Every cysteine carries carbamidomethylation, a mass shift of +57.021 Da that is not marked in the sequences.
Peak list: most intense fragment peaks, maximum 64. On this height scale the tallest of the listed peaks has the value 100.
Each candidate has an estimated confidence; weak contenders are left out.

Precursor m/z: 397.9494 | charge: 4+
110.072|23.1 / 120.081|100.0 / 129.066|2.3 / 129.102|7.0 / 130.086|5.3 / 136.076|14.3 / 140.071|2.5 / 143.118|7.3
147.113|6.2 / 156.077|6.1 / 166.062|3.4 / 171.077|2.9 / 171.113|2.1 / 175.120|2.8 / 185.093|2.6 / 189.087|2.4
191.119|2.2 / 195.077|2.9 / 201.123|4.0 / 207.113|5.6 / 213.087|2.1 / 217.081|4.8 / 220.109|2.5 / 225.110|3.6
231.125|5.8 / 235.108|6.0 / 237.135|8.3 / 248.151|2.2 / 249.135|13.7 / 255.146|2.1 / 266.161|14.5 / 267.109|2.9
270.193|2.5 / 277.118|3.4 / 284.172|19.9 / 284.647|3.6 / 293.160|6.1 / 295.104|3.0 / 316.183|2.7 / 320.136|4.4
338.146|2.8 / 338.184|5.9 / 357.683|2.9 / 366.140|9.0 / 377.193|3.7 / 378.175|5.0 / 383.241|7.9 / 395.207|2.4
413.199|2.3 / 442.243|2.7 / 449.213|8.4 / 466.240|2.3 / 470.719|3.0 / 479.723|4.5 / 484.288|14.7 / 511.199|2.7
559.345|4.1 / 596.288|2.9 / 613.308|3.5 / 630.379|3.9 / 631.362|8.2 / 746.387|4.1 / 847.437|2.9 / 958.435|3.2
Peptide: KHEAFETDFTVHK
Probability correct: 0.99
Chemical formula: C72H105N19O22 | Theoretical neutral mass: 1587.7682 Da | Matched intensity: 73% | Bonds covered: 11 of 12 | From protein: Spectrin alpha chain, non-erythrocytic 1 (Sptan1, P16546) | Organism: Mus musculus | Measured neutral mass: 1587.768 Da
Ion assignments:
110.072|23.1 (H immonium) / 120.081|100.0 (F immonium) / 129.066|2.3 (?) / 129.102|7.0 (y1-H2O) / 130.086|5.3 (y1-NH3) / 136.076|14.3 (?) / 140.071|2.5 (?) / 143.118|7.3 (?)
147.113|6.2 (y1) / 156.077|6.1 (?) / 166.062|3.4 (?) / 171.077|2.9 (?) / 171.113|2.1 (?) / 175.120|2.8 (?) / 185.093|2.6 (?) / 189.087|2.4 (TD-CO internal)
191.119|2.2 (?) / 195.077|2.9 (?) / 201.123|4.0 (TV internal) / 207.113|5.6 (?) / 213.087|2.1 (?) / 217.081|4.8 (TD internal) / 220.109|2.5 (?) / 225.110|3.6 (b4-NH3^2+)
231.125|5.8 (?) / 235.108|6.0 (?) / 237.135|8.3 (VH internal) / 248.151|2.2 (b2-H2O) / 249.135|13.7 (b2-NH3) / 255.146|2.1 (?) / 266.161|14.5 (b2) / 267.109|2.9 (HE internal)
270.193|2.5 (?) / 277.118|3.4 (FE internal) / 284.172|19.9 (y2) / 284.647|3.6 (?) / 293.160|6.1 (?) / 295.104|3.0 (?) / 316.183|2.7 (y5^2+) / 320.136|4.4 (HEA-H2O internal)
338.146|2.8 (HEA internal) / 338.184|5.9 (TVH internal) / 357.683|2.9 (?) / 366.140|9.0 (?) / 377.193|3.7 (b3-H2O) / 378.175|5.0 (b3-NH3) / 383.241|7.9 (y3) / 395.207|2.4 (b3)
413.199|2.3 (b7-H2O^2+) / 442.243|2.7 (?) / 449.213|8.4 (b4-NH3) / 466.240|2.3 (b4) / 470.719|3.0 (b8-H2O^2+) / 479.723|4.5 (b8^2+) / 484.288|14.7 (y4) / 511.199|2.7 (?)
559.345|4.1 (?) / 596.288|2.9 (b5-NH3) / 613.308|3.5 (b5) / 630.379|3.9 (?) / 631.362|8.2 (y5) / 746.387|4.1 (y6) / 847.437|2.9 (y7) / 958.435|3.2 (b8)

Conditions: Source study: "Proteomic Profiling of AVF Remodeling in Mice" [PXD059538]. Biological source: Mus musculus. Sample conditions: material: inferior vena cava tissue; time: postoperative day 7. The proteins had been digested by trypsin. The instrument used was Q Exactive HF.